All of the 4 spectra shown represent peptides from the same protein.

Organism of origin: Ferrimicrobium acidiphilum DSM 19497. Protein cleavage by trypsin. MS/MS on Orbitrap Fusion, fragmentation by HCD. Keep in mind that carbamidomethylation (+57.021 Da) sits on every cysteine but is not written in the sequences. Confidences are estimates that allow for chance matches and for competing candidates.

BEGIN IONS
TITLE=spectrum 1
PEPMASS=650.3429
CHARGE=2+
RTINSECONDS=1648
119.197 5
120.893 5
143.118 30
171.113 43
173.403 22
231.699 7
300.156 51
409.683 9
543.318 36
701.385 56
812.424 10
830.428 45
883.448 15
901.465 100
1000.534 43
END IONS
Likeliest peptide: GLEVAEGTPEVAK [0.99]
Matched peaks: 143.118 [a2] | 171.113 [b2] | 300.156 [b3] | 543.318 [y5] | 701.385 [y7] | 812.424 [y8-18] | 830.428 [y8] | 883.448 [y9-18] | 901.465 [y9] | 1000.534 [y10]

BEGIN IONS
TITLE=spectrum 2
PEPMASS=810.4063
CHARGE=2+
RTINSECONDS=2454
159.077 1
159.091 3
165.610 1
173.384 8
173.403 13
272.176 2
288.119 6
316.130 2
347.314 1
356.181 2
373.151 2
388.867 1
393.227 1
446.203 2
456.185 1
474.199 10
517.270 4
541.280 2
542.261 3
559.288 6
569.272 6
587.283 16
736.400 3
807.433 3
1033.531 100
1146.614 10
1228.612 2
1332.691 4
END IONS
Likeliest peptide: TGEWLPEATIEAFR [0.99]
Matched peaks: 159.077 [b2] | 159.091 [W immonium] | 288.119 [b3] | 316.130 [internal-EW] | 373.151 [internal-GEW] | 393.227 [y3] | 446.203 [a4] | 456.185 [b4-18] | 474.199 [b4] | 517.270 [y9^2] | 559.288 [a5] | 569.272 [b5-18] | 587.283 [b5] | 736.400 [y6] | 807.433 [y7] | 1033.531 [y9] | 1146.614 [y10] | 1332.691 [y11]

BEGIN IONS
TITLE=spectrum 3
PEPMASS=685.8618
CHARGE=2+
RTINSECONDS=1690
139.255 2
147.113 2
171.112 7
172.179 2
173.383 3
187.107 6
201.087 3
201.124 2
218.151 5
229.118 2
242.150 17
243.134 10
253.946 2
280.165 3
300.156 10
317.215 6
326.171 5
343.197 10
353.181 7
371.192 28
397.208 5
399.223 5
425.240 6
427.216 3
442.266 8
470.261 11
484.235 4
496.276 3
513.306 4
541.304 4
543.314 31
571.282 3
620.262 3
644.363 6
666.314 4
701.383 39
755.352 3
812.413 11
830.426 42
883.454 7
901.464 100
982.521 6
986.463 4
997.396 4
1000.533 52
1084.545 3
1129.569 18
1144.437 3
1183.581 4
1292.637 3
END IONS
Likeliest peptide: AGLEVAEGTPEVAK [0.99]
Matched peaks: 147.113 [y1] | 171.112 [internal-GL] | 201.087 [internal-AE] | 201.124 [y2-17] | 218.151 [y2] | 229.118 [internal-EV] | 242.150 [b3] | 243.134 [internal-LE] | 300.156 [internal-GLE] | 317.215 [y3] | 326.171 [internal-PEV] | 343.197 [a4] | 353.181 [b4-18] | 371.192 [b4] | 397.208 [internal-PEVA] | 399.223 [internal-GLEV] | 427.216 [internal-TPEV] | 442.266 [a5] | 470.261 [b5] | 513.306 [a6] | 541.304 [b6] | 543.314 [y5] | 644.363 [y6] | 701.383 [y7] | 812.413 [y8-18] | 830.426 [y8] | 883.454 [y9-18] | 901.464 [y9] | 982.521 [y10-18] | 1000.533 [y10] | 1129.569 [y11]

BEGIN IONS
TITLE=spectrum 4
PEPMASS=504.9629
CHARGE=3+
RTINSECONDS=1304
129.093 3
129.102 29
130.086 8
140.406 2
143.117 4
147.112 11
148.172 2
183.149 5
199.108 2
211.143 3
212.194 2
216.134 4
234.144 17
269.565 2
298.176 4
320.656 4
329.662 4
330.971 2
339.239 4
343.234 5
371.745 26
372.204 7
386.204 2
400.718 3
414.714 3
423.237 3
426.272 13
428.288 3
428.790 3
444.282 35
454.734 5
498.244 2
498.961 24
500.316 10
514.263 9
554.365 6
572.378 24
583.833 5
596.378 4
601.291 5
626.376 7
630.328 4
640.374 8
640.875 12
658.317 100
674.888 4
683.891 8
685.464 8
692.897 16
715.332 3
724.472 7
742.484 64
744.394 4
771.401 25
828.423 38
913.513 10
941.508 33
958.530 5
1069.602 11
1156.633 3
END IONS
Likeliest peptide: IREDSGIGIKPISK [0.99]
Matched peaks: 129.102 [y1-18] | 130.086 [y1-17] | 147.112 [y1] | 183.149 [internal-PI-28] | 211.143 [internal-PI] | 216.134 [y2-18] | 234.144 [y2] | 298.176 [internal-PIS] | 320.656 [b6-18^2] | 329.662 [b6^2] | 339.239 [internal-IKP] | 343.234 [y6^2] | 371.745 [y7^2] | 386.204 [b7^2] | 414.714 [b8^2] | 426.272 [y4-18] | 428.288 [y8^2] | 428.790 [y8^2 13C] | 444.282 [y4] | 498.961 [parent-18^3] | 500.316 [y10^2] | 514.263 [b4] | 554.365 [y5-18] | 572.378 [y5] | 583.833 [b11^2] | 601.291 [b5] | 640.374 [b12^2] | 640.875 [b12^2 13C] | 658.317 [b6] | 674.888 [b13-18^2] | 683.891 [b13^2] | 685.464 [y6] | 724.472 [y7-18] | 742.484 [y7] | 771.401 [b7] | 828.423 [b8] | 913.513 [a9] | 941.508 [b9] | 1069.602 [b10]

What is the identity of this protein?
Isocitrate dehydrogenase [NADP] (icd2, A0A0D8FUQ2).

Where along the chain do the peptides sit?
TGEWLPEATIEAFR (67-80), AGLEVAEGTPEVAK (148-161), GLEVAEGTPEVAK (149-161), IREDSGIGIKPISK (174-187).

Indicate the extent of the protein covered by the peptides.
The sequence coverage is 42 of 398 residues, equal to 11%.